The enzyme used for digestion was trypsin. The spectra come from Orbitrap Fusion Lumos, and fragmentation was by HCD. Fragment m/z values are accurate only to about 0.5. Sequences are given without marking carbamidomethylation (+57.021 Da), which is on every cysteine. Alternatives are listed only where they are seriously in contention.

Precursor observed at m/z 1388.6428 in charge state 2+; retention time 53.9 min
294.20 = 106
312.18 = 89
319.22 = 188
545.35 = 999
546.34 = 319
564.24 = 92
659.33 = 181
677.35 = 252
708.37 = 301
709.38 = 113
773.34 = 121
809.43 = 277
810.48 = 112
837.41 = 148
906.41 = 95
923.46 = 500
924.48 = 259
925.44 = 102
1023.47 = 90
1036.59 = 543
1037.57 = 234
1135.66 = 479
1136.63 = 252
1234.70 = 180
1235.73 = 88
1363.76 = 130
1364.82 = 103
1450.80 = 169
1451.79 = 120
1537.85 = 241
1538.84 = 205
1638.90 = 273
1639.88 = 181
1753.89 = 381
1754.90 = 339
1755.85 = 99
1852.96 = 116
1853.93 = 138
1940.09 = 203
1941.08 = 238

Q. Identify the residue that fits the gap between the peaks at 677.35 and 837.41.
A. The spacing comes out at 160.06. That corresponds to cysteine (C) with carbamidomethylation, residue mass 160.03.

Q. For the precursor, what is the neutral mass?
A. M = (m/z − 1.00728) × 2 = 2775.271 Da.

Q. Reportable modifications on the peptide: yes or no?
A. No, there is none to report.

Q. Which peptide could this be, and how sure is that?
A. YSDPTLCSVDTSSEVVLNTYPEGSR (prob. 99%)

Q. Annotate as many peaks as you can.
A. y(5) = 545.35, y(9) = 1036.59, y(8) = 923.46, y(10) = 1135.66, y(16) = 1753.89, y(16) 13C = 1754.90, y(5) 13C = 546.34, y(6) = 708.37, y(7) = 809.43, y(15) = 1638.90, b(8) = 924.48, b(6) = 677.35, y(10) 13C = 1136.63, y(14) = 1537.85, y(18) 13C = 1941.08, y(9) 13C = 1037.57, y(14) 13C = 1538.84, y(18) = 1940.09, y(3) = 319.22, b(6)-H2O = 659.33, y(15) 13C = 1639.88, y(11) = 1234.70, y(13) = 1450.80, b(7) = 837.41, b(17) = 1853.93, y(12) = 1363.76, y(13) 13C = 1451.79, y(17) = 1852.96, y(6) 13C = 709.38, y(7) 13C = 810.48, y(12) 13C = 1364.82, b(8) 13C = 925.44, b(8)-H2O = 906.41, b(5) = 564.24, b(9) = 1023.47, y(11) 13C = 1235.73

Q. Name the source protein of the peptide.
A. Reiske iron-sulfur protein, mitochondrial (Tb09.211.4700, Q38D40), residues 64 to 88.

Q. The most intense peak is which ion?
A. Ion y(5) is the peak at m/z 545.35: the last 5 residues (PEGSR), charge 1+.

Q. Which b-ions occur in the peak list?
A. b5, b6, b7, b8, b9 and b17.